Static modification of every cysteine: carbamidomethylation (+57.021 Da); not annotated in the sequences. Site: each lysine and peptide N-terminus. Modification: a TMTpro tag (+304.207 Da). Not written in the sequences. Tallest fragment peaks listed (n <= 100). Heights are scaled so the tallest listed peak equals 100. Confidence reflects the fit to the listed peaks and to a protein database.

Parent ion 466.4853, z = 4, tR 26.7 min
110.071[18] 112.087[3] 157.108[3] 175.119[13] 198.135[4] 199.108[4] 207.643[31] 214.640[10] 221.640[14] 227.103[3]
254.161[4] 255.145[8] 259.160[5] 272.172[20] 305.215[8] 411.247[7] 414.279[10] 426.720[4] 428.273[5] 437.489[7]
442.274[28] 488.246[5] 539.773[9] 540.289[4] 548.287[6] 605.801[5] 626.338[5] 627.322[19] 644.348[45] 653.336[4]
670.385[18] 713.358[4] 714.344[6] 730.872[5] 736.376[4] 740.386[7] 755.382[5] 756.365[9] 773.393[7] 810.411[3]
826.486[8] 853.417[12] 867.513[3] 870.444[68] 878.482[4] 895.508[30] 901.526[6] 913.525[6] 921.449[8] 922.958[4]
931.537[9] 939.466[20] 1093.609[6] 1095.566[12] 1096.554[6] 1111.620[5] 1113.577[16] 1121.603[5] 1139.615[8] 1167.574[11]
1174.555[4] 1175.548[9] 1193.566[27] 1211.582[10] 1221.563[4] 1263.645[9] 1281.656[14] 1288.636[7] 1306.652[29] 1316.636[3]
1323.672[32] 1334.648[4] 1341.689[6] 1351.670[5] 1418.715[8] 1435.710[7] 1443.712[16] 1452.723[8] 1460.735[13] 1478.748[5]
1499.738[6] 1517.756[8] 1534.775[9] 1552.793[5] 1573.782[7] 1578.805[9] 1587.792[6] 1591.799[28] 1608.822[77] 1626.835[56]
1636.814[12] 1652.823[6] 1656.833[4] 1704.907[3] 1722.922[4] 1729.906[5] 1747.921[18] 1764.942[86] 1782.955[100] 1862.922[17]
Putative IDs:
1. HLDRS(+79.97)PESERPR (99%)
Modifications: phosphorylation on S5
Chemical formula: C68[13C]7H125N24[15N]2O27P
Calculated mass: 1861.9121 Da
Error: +0.0 ppm
Matched intensity: 37%
Backbone bonds with an ion: 9 of 11
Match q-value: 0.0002
From protein: RNA-binding protein 15 (Rbm15, Q0VBL3)
Position in protein: 651-662
Organism: Mus musculus
Fragment matches:
H immonium 110.07
R-NH3 immonium 112.09
y1-H2O+ 157.11
y1+ 175.12
y3++ 214.64
b1++ 221.64
y2-H2O+ 254.16
y2-NH3+ 255.15
y2+ 272.17
tag ion 305.22
y3-NH3+ 411.25
a1+ 414.28
y7-H2O++ 426.72
y3+ 428.27
b1+ 442.27
y4-NH3+ 540.29
y9-H3PO4++ 548.29
y10-H3PO4++ 605.80
y5-H2O+ 626.34
y5-NH3+ 627.32
y5+ 644.35
b3+ 670.39
y6-H2O+ 755.38
y6-NH3+ 756.37
y6+ 773.39
b4+ 826.49
y7-NH3+ 853.42
y7+ 870.44
b5-H3PO4+ 895.51
y8-H3PO4+ 939.47
y9-H3PO4+ 1095.57
b7-H3PO4+ 1121.60
y11-H3PO4+ 1323.67
parent+ 1862.92

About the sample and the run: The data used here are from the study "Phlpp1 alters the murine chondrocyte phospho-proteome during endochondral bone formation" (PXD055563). Sample: Mus musculus. Protein cleavage by trypsin. Measured on Orbitrap Fusion Lumos.